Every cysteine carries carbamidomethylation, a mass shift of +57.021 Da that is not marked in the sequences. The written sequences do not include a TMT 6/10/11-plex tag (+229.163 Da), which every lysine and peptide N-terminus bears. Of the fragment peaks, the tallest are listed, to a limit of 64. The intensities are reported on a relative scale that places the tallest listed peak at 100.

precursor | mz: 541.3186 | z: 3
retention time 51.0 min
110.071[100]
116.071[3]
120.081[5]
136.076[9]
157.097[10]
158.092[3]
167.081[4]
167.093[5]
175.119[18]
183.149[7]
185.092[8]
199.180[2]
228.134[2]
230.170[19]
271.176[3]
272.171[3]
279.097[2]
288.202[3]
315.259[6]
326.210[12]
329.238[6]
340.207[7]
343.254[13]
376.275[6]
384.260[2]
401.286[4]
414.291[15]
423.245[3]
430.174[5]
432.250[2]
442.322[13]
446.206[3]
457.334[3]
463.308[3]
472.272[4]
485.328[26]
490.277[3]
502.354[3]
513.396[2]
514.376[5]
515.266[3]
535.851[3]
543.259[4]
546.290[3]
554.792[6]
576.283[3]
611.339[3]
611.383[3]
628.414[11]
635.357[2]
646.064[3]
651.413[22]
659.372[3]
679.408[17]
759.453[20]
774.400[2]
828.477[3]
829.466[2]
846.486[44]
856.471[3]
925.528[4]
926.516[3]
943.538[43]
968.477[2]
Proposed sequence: IAAGHPSMNLLLR (confidence 0.99)
Formula: C69[13C]4H125N20[15N]O18S
Monoisotopic mass: 1620.9337 Da
Explained intensity: 80%
Cleavages seen: 11 of 12
From protein: Isocitrate dehydrogenase [NAD] subunit alpha, mitochondrial (Idh3a, Q9D6R2)
Protein positions: 103-115
Measured neutral mass: 1620.934 Da
Cleavage: one end was not made by the enzyme
Assigned peaks:
110.071[100] = imm(H)
116.071[3] = unassigned
120.081[5] = unassigned
136.076[9] = unassigned
157.097[10] = int PS-CO
158.092[3] = y1-NH3+
167.081[4] = int PS-H2O
167.093[5] = unassigned
175.119[18] = y1+
183.149[7] = unassigned
185.092[8] = int PS
199.180[2] = unassigned
228.134[2] = int NL
230.170[19] = intact tag
271.176[3] = y2-NH3+
272.171[3] = unassigned
279.097[2] = unassigned
288.202[3] = y2+
315.259[6] = a1+
326.210[12] = unassigned
329.238[6] = unassigned
340.207[7] = b5++
343.254[13] = b1+
376.275[6] = unassigned
384.260[2] = y3-NH3+
401.286[4] = y3+
414.291[15] = b2+
423.245[3] = b7-H2O++
430.174[5] = int PSMN
432.250[2] = b7++
442.322[13] = unassigned
446.206[3] = int SMNL
457.334[3] = a3+
463.308[3] = unassigned
472.272[4] = y8++
485.328[26] = b3+
490.277[3] = unassigned
502.354[3] = unassigned
513.396[2] = unassigned
514.376[5] = y4+
515.266[3] = unassigned
535.851[3] = unassigned
543.259[4] = int PSMNL
546.290[3] = unassigned
554.792[6] = b9++
576.283[3] = unassigned
611.339[3] = b10++
611.383[3] = y5-NH3+
628.414[11] = y5+
635.357[2] = unassigned
646.064[3] = unassigned
651.413[22] = a5+
659.372[3] = unassigned
679.408[17] = b5+
759.453[20] = y6+
774.400[2] = unassigned
828.477[3] = y7-H2O+
829.466[2] = y7-NH3+
846.486[44] = y7+
856.471[3] = unassigned
925.528[4] = y8-H2O+
926.516[3] = y8-NH3+
943.538[43] = y8+
968.477[2] = unassigned

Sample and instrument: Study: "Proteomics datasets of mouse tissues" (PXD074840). Species: Mus musculus. The sample: strain: C57BL/6N; sex: male and female mixed in TMT set. Protease for the digest: trypsin. Instrument = Orbitrap Exploris 240; fragmentation = HCD.